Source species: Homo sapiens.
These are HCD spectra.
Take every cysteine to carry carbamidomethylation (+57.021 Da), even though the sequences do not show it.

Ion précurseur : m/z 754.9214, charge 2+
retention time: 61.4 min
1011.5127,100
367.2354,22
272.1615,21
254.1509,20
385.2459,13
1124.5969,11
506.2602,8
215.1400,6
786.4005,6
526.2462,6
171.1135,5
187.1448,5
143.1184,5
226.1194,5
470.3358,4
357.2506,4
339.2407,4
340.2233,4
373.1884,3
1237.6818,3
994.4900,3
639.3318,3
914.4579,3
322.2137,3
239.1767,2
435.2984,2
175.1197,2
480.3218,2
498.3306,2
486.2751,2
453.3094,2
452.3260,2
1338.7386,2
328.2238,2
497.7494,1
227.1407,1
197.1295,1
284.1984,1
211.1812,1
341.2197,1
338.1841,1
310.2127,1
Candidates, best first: {"GITLLPQFLGMYR": "secure"}
Calculated monoisotopic mass: 1507.8221 Da | Precursor mass error: +4.1 ppm | Bonds covered: 10 of 12 | From protein: Phosphatidylinositol 5-phosphate 4-kinase type-2 alpha (PIP4K2A, P48426) | Residues the ladder does not order: G1-I2, G10-M11
What each peak is: [(143.1184, "a2"), (171.1135, "b2"), (175.1197, "y1"), (187.1448, "internal IT-28"), (197.1295, "internal IT-18"), (215.1400, "internal IT"), (226.1194, "internal PQ"), (254.1509, "b3-18"), (272.1615, "b3"), (310.2127, "internal ITL-18"), (328.2238, "internal ITL"), (338.1841, "y2"), (357.2506, "a4"), (367.2354, "b4-18"), (373.1884, "internal PQF"), (385.2459, "b4"), (470.3358, "a5"), (480.3218, "b5-18"), (486.2751, "internal LPQF"), (497.7494, "y8-17^2+"), (498.3306, "b5"), (506.2602, "y8^2+"), (526.2462, "y4"), (639.3318, "y5"), (786.4005, "y6"), (914.4579, "y7"), (994.4900, "y8-17"), (1011.5127, "y8"), (1124.5969, "y9"), (1237.6818, "y10"), (1338.7386, "y11")]